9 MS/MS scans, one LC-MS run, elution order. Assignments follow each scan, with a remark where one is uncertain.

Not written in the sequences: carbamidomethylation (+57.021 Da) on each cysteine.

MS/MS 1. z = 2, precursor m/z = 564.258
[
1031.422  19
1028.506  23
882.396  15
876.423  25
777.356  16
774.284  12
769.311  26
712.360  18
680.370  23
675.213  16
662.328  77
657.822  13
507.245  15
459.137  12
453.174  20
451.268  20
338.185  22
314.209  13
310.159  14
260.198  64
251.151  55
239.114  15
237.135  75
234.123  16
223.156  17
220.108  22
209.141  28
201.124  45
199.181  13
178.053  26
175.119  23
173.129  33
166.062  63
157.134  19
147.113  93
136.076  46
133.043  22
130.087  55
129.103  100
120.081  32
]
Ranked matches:
* CDNSYDLLK (high, 90%)
Peak assignments: 129.103 -> y1-H2O, 147.113 -> y1, 260.198 -> y2, 130.087 -> y1-NH3, 136.076 -> imm Y, 133.043 -> a1, 459.137 -> b4-H2O

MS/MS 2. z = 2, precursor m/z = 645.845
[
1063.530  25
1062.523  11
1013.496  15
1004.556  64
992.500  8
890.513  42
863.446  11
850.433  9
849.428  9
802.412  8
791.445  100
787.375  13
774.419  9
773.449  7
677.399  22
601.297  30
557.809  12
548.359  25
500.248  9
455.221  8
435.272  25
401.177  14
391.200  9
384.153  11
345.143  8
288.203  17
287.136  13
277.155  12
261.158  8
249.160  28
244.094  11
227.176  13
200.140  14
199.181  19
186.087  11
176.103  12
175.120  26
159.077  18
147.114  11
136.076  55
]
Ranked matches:
* TGQNVNELFLR (very high, 99%)
Peak assignments: 791.445 -> y6, 1004.556 -> y8, 890.513 -> y7, 175.120 -> y1, 548.359 -> y4, 435.272 -> y3, 677.399 -> y5, 159.077 -> b2, 288.203 -> y2, 401.177 -> b4, 287.136 -> b3, 557.809 -> y9-H2O^2, 384.153 -> b4-NH3, 244.094 -> int NE, 186.087 -> int GQ, 500.248 -> b5, 774.419 -> y6-NH3

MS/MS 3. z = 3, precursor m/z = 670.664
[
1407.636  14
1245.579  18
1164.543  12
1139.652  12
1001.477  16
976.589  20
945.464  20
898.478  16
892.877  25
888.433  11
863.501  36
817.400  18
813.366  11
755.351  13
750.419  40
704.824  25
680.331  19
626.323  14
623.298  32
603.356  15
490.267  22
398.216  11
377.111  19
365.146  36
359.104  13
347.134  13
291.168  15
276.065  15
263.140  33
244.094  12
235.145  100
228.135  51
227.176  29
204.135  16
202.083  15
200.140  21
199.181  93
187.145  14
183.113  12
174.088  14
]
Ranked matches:
* YVLNINEYNNFLDNHK (high, 90%)
Peak assignments: 235.145 -> a2, 263.140 -> b2, 490.267 -> b4, 1001.477 -> y8, 603.356 -> b5, 1407.636 -> y11, 626.323 -> y5, 1164.543 -> y9, 398.216 -> y3
Probably mixed in: NSYLIFINTQK/2 at m/z 670.87, with 202.083 -> b2, 365.146 -> b3, 750.419 -> y6, 863.501 -> y7, 976.589 -> y8, 1139.652 -> y9

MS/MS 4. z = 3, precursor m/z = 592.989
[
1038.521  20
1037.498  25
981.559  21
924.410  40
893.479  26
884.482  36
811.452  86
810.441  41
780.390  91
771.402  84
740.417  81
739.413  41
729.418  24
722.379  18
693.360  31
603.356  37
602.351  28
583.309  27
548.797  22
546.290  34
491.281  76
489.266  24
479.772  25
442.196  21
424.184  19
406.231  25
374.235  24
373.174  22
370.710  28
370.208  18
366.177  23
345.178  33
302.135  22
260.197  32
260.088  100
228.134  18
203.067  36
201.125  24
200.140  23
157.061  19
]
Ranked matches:
* KNNISVDIISFGNIDK (high, 90%)
Peak assignments: 780.390 -> y7, 771.402 -> b7, 884.482 -> b8, 546.290 -> y5, 693.360 -> y6, 893.479 -> y8, 489.266 -> y4, 302.135 -> int SVD

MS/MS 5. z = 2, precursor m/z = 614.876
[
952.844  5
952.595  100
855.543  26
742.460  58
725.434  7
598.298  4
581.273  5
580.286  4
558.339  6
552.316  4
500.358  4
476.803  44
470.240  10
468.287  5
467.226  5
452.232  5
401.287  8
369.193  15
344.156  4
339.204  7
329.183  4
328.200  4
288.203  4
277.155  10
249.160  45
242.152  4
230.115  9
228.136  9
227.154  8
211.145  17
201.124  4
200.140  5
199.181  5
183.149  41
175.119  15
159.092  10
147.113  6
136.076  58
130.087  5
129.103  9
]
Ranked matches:
* IYPLQNVLIR (very high, 99%)
Peak assignments: 952.595 -> y8, 136.076 -> imm Y, 742.460 -> y6, 249.160 -> a2, 476.803 -> y8^2, 183.149 -> int PL-CO, 855.543 -> y7, 211.145 -> int PL, 175.119 -> y1, 277.155 -> b2, 401.287 -> y3, 339.204 -> int PLQ, 725.434 -> y6-NH3, 558.339 -> y9^2, 468.287 -> y8-NH3^2, 288.203 -> y2, 552.316 -> int PLQNV, 500.358 -> y4, 242.152 -> int LQ

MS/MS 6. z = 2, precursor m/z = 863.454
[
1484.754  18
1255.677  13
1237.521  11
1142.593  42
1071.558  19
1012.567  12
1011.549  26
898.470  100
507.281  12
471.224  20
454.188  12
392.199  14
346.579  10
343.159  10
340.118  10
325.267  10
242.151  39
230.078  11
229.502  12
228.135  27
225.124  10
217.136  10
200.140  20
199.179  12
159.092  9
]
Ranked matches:
* IQNDIMLPFFSVSSK (high, 90%)
Peak assignments: 898.470 -> y8, 1142.593 -> y10, 242.151 -> b2, 1011.549 -> y9, 471.224 -> b4, 1484.754 -> y13, 392.199 -> int PFF, 1255.677 -> y11, 507.281 -> y5, 454.188 -> b4-NH3, 230.078 -> int ND, 225.124 -> b2-NH3

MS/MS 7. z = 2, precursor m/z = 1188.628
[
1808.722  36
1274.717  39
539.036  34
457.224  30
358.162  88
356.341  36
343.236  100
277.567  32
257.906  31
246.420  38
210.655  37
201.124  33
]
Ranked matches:
* DIEVLEGM(ox)SLFAELSGNLVPVK (low, 60%)
* other (low, 40%)
Peak assignments: 343.236 -> y3, 358.162 -> b3, 201.124 -> a2, 457.224 -> b4

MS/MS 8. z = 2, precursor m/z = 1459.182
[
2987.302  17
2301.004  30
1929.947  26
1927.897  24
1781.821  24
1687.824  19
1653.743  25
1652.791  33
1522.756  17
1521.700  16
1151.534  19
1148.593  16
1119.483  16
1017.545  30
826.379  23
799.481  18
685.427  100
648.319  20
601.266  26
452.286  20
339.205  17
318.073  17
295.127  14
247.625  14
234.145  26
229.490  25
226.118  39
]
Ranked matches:
* ELFNNPQFFQMMQNMMSNPQLISK (high, 90%)
Peak assignments: 685.427 -> y6, 226.118 -> int PQ, 1652.791 -> y14, 1017.545 -> y9, 601.266 -> b5-NH3, 234.145 -> y2, 1927.897 -> y16, 826.379 -> b7-NH3, 648.319 -> int PQFFQ, 452.286 -> int PQLI, 799.481 -> y7, 339.205 -> int PQL, 1521.700 -> y13, 1148.593 -> y10

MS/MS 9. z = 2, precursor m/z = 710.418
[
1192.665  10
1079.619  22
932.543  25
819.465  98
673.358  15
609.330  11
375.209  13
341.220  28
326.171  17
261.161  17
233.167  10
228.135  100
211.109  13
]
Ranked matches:
* INIFLPIDSFLK (high, 90%)
Peak assignments: 228.135 -> b2, 819.465 -> y7, 341.220 -> b3, 932.543 -> y8, 1079.619 -> y9, 326.171 -> int PID, 261.161 -> int IF, 673.358 -> int PIDSFL, 211.109 -> b2-NH3, 609.330 -> y5, 233.167 -> int IF-CO

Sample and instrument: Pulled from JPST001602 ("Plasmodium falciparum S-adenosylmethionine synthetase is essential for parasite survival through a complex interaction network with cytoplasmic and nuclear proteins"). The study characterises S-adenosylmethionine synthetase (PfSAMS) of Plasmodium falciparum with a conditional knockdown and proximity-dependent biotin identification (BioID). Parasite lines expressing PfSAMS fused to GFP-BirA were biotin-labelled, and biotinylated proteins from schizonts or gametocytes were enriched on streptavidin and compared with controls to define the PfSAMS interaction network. The sample: organism: Plasmodium falciparum; strain: NF54; extract: streptavidin pull-down of biotinylated proteins; method: nanoLC-MS/MS Orbitrap Exploris 480 DDA positive mode. For digestion, trypsin was used. The experiment used HCD for fragmentation.